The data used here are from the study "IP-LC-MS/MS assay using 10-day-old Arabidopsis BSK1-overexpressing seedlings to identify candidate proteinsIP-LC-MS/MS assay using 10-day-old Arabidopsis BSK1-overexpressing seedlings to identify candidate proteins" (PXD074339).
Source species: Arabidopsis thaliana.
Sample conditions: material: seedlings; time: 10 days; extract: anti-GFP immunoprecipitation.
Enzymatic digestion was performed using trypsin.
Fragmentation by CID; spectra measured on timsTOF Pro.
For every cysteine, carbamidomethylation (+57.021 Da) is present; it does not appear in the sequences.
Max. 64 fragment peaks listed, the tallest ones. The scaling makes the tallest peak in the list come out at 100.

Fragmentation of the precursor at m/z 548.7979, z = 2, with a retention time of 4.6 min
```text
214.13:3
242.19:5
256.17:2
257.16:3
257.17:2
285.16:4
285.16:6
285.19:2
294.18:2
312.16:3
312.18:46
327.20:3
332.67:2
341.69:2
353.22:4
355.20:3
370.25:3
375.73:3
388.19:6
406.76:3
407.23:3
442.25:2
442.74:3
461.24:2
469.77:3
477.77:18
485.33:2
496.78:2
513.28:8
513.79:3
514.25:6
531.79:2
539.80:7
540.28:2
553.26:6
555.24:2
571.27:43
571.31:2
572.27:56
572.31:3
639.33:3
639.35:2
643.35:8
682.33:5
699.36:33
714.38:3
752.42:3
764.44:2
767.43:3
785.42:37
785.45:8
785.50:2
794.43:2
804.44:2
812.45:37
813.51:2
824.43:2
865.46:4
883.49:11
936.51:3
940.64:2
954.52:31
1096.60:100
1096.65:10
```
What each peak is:
m/z 214.13: b3
m/z 257.16: a4
m/z 285.16: b4
m/z 312.18: y2
m/z 370.25: internal ALKG
m/z 388.19: internal KGSD
m/z 442.25: y8++
m/z 477.77: y9++
m/z 513.28: y10++
m/z 539.80: parent-H2O++
m/z 540.28: parent-NH3++
m/z 553.26: y5-H2O
m/z 571.27: y5
m/z 682.33: y6-NH3
m/z 699.36: y6
m/z 785.42: b9
m/z 794.43: y7-H2O
m/z 812.45: y7
m/z 865.46: y8-H2O
m/z 883.49: y8
m/z 936.51: y9-H2O
m/z 954.52: y9
m/z 1096.60: parent
Leading candidate: AAAALKGSDHR - 0.99
Monoisotopic mass: 1095.5785 Da
Mass error: +2.5 ppm
Explained intensity: 70%
Bonds covered: 7 of 10
Observed mass: 1095.581 Da
Order not fixed by the main ion series: G7-D9, H10-R11